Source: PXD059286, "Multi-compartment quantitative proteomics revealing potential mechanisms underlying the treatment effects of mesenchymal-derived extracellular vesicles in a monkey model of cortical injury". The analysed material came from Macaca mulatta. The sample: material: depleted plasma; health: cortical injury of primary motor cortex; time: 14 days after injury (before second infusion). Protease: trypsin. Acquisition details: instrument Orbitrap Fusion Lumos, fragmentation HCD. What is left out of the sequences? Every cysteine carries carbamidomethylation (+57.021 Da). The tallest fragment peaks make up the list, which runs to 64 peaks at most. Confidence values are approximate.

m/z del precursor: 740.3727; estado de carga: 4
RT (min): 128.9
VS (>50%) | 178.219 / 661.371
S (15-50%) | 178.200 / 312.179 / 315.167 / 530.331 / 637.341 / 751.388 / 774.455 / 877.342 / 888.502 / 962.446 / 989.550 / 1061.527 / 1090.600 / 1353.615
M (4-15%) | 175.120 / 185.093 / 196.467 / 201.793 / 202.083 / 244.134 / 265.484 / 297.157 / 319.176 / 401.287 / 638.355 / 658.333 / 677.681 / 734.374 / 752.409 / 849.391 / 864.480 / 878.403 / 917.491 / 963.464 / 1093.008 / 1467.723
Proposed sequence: NSLFDYQKNNKDSNSLTTNIMEILR
Conf.: high
Chemical formula: C126H204N36O44S | Calculated mass: 2957.4553 Da | Cleavages seen: 11 of 24 | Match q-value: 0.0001 | Precursor neutral mass: 2957.462 Da | Residues the ladder does not order: N1-S2, F4-S15
Explained peaks: 661.371 = y5; 637.341 = y11-NH3++; 530.331 = y4; 774.455 = y6; 1090.600 = y9; 989.550 = y8; 888.502 = y7; 315.167 = b3; 1093.008 = b19++; 401.287 = y3; 202.083 = b2; 175.120 = y1; 878.403 = b15++; 297.157 = b3-H2O